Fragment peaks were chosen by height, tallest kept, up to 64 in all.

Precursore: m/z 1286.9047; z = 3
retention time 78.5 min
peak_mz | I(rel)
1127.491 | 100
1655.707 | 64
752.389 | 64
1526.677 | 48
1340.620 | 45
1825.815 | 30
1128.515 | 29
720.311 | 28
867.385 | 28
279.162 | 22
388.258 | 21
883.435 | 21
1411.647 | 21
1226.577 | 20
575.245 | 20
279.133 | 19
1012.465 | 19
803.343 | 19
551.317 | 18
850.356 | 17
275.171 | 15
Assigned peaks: 275.171 = y(2) | 388.258 = y(3) | 551.317 = y(4) | 752.389 = y(6) | 883.435 = y(7) | 1012.465 = y(8) | 1127.491 = y(9) | 1226.577 = y(10) | 1340.620 = y(11) | 1411.647 = y(12) | 1526.677 = y(13) | 1655.707 = y(14) | 1825.815 = y(16) | 720.311 = b(6) | 867.385 = b(7) | 850.356 = b(7)-NH3 | 575.245 = internal PDAYQ
Call: AYEENLFSYNPDAYQVEGIEDANVDEMSNYLQK (90%)
Calculated monoisotopic mass: 3857.6890 Da
Precursor mass error: +0.8 ppm
Intensity explained: 87%
Bond coverage: 15 of 32
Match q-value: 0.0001
Taxon: Saccharomyces cerevisiae
Measured neutral mass: 3857.692 Da

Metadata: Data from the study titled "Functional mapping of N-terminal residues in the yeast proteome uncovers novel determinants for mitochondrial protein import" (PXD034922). Material from Saccharomyces cerevisiae was analysed. The study tests whether N-terminal acetyltransferases NatA, NatB and NatC bind translating ribosomes that make specific sets of proteins, especially mitochondrial precursors for NatC. Protein A-tagged catalytic subunits (Ard1p, Nat3p, Mak3p) were immunoprecipitated by selective translating ribosome affinity purification, with an untagged strain as control. Co-purified proteins were identified by label-free LC-MS/MS in two independent experiments. The sample was digested using trypsin. Fragmentation: HCD; instrument: Q Exactive.